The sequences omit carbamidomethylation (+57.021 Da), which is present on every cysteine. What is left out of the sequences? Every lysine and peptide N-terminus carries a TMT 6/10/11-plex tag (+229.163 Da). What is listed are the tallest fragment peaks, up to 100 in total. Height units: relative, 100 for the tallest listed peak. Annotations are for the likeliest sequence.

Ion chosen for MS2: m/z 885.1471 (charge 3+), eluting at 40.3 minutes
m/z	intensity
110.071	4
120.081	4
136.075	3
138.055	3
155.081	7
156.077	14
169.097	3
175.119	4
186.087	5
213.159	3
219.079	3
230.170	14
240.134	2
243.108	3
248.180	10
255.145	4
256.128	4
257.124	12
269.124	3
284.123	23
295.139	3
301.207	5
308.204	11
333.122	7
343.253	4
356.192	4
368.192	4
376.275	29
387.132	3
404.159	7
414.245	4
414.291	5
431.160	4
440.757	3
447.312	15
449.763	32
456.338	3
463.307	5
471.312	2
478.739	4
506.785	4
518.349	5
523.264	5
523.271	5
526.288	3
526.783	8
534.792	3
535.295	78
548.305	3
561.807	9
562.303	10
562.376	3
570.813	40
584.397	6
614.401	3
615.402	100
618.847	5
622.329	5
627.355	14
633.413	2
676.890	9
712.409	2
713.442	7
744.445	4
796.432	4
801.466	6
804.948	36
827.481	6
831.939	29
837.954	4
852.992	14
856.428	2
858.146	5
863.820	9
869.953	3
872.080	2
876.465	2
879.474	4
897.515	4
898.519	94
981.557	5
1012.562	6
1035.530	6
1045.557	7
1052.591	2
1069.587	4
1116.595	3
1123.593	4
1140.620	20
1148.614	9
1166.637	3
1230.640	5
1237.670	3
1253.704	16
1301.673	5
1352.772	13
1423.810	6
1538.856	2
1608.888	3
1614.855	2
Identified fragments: 376.275 is y1, 447.312 is y2, 518.349 is y3, 615.402 is y4, 308.204 is y4(2+), 744.445 is y5, 801.466 is y6, 449.763 is y7(2+), 1045.557 is y8, 1116.595 is y9, 1230.640 is y10, 1301.673 is y11, 1035.530 is y19(2+), 301.207 is b1, 414.291 is b2, 471.312 is b3, 584.397 is b4, 713.442 is b5, 827.481 is b6, 898.519 is b7, 1012.562 is b8, 1069.587 is b9, 1140.620 is b10, 1253.704 is b11, 1352.772 is b12, 1423.810 is b13, 1608.888 is b15, 440.757 is y7-H2O(2+), 981.557 is y8-CH4SO, 1052.591 is y9-CH4SO, 1166.637 is y10-CH4SO, 1237.670 is y11-CH4SO, 869.953 is y16-NH3(2+), 1123.593 is b10-NH3, 863.820 is precursor-CH4SO(3+), 879.474 is precursor-NH3(3+), 155.081 is int(PG), 169.097 is int(PA), 186.087 is int(NA), 213.159 is int(LV), 219.079 is int(AM[+15.9949]), 240.134 is int(PAA), 243.108 is int(ANG), 257.124 is int(ANA), 284.123 is int(PGE), 333.122 is int(NAM[+15.9949]), 356.192 is int(NGAL), 404.159 is int(ANAM[+15.9949]), 431.160 is int(M[+15.9949]PGE), 230.170 is intact tag
Candidates:
* ALGLENANGALVANAM[+15.9949]PGEPAAK (confidence 90%)
Mods: oxidation on M16
Molecular formula: C109[13C]8H195N29[15N]2O36S
Monoisotopic mass: 2652.4311 Da
Precursor mass error: -4.4 ppm
Explained intensity: 58%
Bonds covered: 22 of 22
Protein match: Probable periplasmic serine endoprotease DegP-like (DQK91_11640, A0A6P1ZI47)
Position in protein: 283-305
Order taken from the database: none

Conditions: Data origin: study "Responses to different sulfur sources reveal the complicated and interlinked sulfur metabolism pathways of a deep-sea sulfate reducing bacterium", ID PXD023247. Sample from Oceanidesulfovibrio marinus. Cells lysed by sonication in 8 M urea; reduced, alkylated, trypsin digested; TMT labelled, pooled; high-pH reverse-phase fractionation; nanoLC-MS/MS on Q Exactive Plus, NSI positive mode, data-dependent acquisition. Experimental condition: run type: fraction series; strain: CS1; material: cells. Protein cleavage by trypsin. How were the spectra acquired? On Q Exactive Plus, using HCD.